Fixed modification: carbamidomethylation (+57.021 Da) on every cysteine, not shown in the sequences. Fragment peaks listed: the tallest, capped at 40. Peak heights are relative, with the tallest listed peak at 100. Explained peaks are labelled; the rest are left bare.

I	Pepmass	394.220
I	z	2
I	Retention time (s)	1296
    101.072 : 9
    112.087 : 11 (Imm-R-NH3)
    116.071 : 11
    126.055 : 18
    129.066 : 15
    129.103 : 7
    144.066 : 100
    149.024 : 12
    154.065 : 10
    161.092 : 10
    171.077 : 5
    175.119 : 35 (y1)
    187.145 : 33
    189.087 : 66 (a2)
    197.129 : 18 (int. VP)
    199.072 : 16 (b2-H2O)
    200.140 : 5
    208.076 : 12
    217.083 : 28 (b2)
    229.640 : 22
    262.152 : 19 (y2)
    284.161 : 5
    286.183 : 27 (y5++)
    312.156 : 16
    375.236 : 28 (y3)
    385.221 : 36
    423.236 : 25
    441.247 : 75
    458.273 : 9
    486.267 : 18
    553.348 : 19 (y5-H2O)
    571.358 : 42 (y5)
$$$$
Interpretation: SEVPLSR (confidence 0.90)
Modified residues: none | Chemical formula: C33H58N10O12 | Backbone bonds with an ion: 4 of 6 | Protein match: Engulfment and cell motility 3 (ELMO3, A0A9L0RS11) | Position in protein: 285-291 | Precursor neutral mass: 786.425 Da | Order not fixed by the main ion series: S1-E2, V3-P4

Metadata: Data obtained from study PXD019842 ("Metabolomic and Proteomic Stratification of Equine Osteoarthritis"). Sample from Equus caballus. enzyme=trypsin. MS used: Q Exactive.